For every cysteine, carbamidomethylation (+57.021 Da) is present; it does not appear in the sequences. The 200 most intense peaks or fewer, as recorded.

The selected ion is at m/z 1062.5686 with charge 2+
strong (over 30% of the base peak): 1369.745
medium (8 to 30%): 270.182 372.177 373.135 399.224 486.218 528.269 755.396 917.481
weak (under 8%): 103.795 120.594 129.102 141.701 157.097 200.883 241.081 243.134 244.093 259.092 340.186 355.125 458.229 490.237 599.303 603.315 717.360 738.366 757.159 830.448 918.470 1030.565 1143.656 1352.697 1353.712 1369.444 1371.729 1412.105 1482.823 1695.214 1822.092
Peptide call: [+43.0058]-IIEENIPELLSLNLSNNR
Estimated confidence: probable, 85%
Formula: C91H154N26O32 | Calculated mass: 2123.1222 Da | Error: +0.2 ppm | Explained intensity: 85% | Bond coverage: 12 of 17 | Protein: Nuclear RNA export factor 1 (NXF1, Q9UBU9) | Measured neutral mass: 2123.123 Da | Residues the ladder does not order: P7-E8, N13-L14, S15-R18
Fragment ions: 490.24 y_4, 717.36 y_6 +NL, 830.45 y_7 +L, 917.48 y_8 +S, 1030.57 y_9 +L, 1143.66 y_10 +L, 1369.75 y_12 +PE, 1482.82 y_13 +I, 157.10 b_1 +[+43.0058]-I, 270.18 b_2 +I, 399.22 b_3 +E, 528.27 b_4 +E, 755.40 b_6 +NI, 738.37 b_6-NH3, 129.10 a_1, 241.08 internal-EE-H2O, 243.13 internal-IE, 244.09 internal-EN, 259.09 internal-EE, 340.19 internal-IPE, 355.13 internal-EEN-H2O, 372.18 internal-IEE, 373.14 internal-EEN, 486.22 internal-IEEN

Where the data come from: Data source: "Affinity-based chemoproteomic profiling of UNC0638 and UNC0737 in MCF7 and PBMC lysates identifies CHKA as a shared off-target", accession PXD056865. Sample species: Homo sapiens. Sample details: strain: MCF7; material: whole cell lysate; extract: affinity pull-down on immobilised UNC0965 (biotinylated UNC0638). The digesting enzyme was trypsin. The instrument in this experiment was Q Exactive. The software merged each recognised isotope cluster into one peak at charge 1.